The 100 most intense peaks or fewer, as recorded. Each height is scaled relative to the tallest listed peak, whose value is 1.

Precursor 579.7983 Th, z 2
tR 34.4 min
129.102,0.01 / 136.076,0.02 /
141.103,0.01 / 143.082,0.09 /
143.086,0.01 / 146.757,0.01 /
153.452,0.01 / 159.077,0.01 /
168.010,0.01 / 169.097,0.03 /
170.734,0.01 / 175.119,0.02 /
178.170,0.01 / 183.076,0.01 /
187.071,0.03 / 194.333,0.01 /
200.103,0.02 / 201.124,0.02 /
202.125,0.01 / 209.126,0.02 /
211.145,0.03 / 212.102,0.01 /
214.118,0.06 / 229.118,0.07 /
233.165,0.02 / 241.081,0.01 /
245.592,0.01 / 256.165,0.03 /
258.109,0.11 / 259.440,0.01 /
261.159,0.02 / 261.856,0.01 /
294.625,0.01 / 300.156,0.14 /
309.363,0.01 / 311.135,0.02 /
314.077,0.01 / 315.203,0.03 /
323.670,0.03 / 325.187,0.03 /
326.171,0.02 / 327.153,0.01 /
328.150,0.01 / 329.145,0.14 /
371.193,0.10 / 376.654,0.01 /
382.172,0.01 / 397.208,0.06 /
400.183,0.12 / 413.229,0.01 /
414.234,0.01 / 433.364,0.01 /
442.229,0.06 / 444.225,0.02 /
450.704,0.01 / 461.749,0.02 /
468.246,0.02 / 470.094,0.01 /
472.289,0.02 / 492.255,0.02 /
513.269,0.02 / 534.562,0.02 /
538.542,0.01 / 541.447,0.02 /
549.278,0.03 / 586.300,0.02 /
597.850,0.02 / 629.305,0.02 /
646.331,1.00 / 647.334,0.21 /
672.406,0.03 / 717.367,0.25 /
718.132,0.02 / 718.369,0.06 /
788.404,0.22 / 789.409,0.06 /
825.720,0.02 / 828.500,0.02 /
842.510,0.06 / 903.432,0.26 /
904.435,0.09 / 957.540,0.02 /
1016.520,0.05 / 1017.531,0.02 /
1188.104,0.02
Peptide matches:
#1 AALDAAPGPGYR	firm, 99%
Molecular formula: C51H79N15O16 | Bond coverage: 8 of 11 | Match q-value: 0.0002 | Protein match: Nitroreductase domain-containing protein (THSYN_08170, A0A2K8U5U4) | Position in protein: 134-145 | Taxon: Candidatus Thiodictyon | Order not shown by the fragments: P9-Y11
Labelled peaks: y6 at 646.331, y9 at 903.432, y7 at 717.367, y8 at 788.404, y6+i at 647.334, internal ALD at 300.156, internal DAA at 258.109, b4 at 371.193, b2 at 143.082, y9+i at 904.435, internal LD at 229.118, y8+i at 789.409, b5 at 442.229, y7+i at 718.369, y10 at 1016.520, b3 at 256.165, y6²⁺ at 323.670, internal DA at 187.071, y5 at 549.278, internal AP at 169.097, y10+i at 1017.531, y4 at 492.255, y6-NH3 at 629.305, y1 at 175.119, b6 at 513.269, internal LD-CO at 201.124, immonium Y at 136.076, a5 at 414.234, internal GPG at 212.102, internal DA-CO at 159.077, internal AP-CO at 141.103

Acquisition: This sample is of Candidatus Thiodictyon syntrophicum str. Cad16 origin. The peptides result from digestion with trypsin. Spectra from Q Exactive, fragmentation method HCD.